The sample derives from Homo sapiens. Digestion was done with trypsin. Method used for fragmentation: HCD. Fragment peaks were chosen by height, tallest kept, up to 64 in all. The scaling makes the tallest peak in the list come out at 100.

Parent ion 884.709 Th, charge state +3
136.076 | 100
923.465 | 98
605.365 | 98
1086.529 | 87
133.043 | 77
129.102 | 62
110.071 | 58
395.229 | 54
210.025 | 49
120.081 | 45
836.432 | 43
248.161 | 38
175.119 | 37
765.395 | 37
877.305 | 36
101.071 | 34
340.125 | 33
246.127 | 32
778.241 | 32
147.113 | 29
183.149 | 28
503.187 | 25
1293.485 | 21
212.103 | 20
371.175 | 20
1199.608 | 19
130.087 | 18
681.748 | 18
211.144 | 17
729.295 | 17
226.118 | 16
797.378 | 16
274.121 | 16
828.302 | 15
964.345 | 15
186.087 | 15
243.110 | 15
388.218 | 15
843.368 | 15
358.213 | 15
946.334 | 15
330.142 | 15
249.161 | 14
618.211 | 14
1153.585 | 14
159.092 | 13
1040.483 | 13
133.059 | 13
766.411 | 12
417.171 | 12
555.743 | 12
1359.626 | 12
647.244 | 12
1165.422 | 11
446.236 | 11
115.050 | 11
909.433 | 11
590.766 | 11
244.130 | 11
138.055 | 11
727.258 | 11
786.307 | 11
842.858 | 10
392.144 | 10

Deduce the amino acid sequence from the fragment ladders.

Precursor m/z 884.709 at 3+ works out to 2651.105 Da neutral mass.

y ions, from the C-terminus, starting at water plus a proton (19.018):
y1 147.113: +128.095 = K
y2 248.161: +101.048 = T
y3 395.229: +147.068 = F
y5 605.365: +210.136 = perhaps L/I + P (order unknown)
y6 765.395: +160.030 = C(+57.02)
y7 836.432: +71.037 = A
y8 923.465: +87.033 = S
y9 1086.529: +163.064 = Y
y10 1199.608: +113.079 = L/I
From: last y ion; to: whole peptide (MH+); difference: 1452.50 = an unread stretch

b ions, from the N-terminus, starting at a proton (1.007):
b? 340.125: +339.118 = an unread stretch
b? 503.187: +163.062 = Y
b? 618.211: +115.024 = perhaps D
b? 778.241: +160.030 = C(+57.02)
b? 877.305: +99.064 = V
b? 964.345: +87.040 = S
b? 1165.422: +201.077 = perhaps N + S (order unknown)
b? 1293.485: +128.063 = Q

Between the cleavages of b 1293.485 and y 1199.608, by the precursor mass: 160.03 = C(+57.02)

The steps fix <gap 339.118>Y<gap 115.024>C[+57.0215]VS<gap 201.077>QC[+57.0215]LYSAC[+57.0215]<gap 210.136>FTK, where a mass stands for residues that they leave open. Read L as L or I.

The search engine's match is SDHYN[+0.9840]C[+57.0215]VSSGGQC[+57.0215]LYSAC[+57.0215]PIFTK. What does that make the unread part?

- SDH: calculated 339.118, observed 339.118
- N[+0.9840]: calculated 115.027, observed 115.024
- SGG: calculated 201.075, observed 201.077
- PI: calculated 210.137, observed 210.136
Calculated mass 2651.109 Da; observed 2651.105 Da.

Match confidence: 0.99
Peaks accounted for: 101.07 [Imm-Q]; 110.07 [Imm-H]; 115.05 [internal-GG]; 120.08 [Imm-F]; 129.10 [y1-H2O]; 130.09 [y1-NH3]; 133.04 [Imm-C(cam)]; 136.08 [Imm-Y]; 147.11 [y1]; 183.15 [internal-PI-CO]; 186.09 [internal-GQ]; 211.14 [internal-PI]; 243.11 [internal-GGQ]; 246.13 [internal-C[+57.0215]L-CO]; 248.16 [y2]; 274.12 [internal-C[+57.0215]L]; 330.14 [internal-SGGQ]; 340.13 [b3]; 358.21 [internal-PIF]; 371.18 [internal-C[+57.0215]PI]; 395.23 [y3]; 503.19 [b4]; 605.37 [y5]; 618.21 [b5]; 647.24 [b12^2+]; 727.26 [b13^2+]; 765.40 [y6]; 778.24 [b6]; 836.43 [y7]; 877.31 [b7]; 923.47 [y8]; 946.33 [b8-H2O]; 964.35 [b8]; 1086.53 [y9]; 1165.42 [b11]; 1199.61 [y10]; 1293.49 [b12]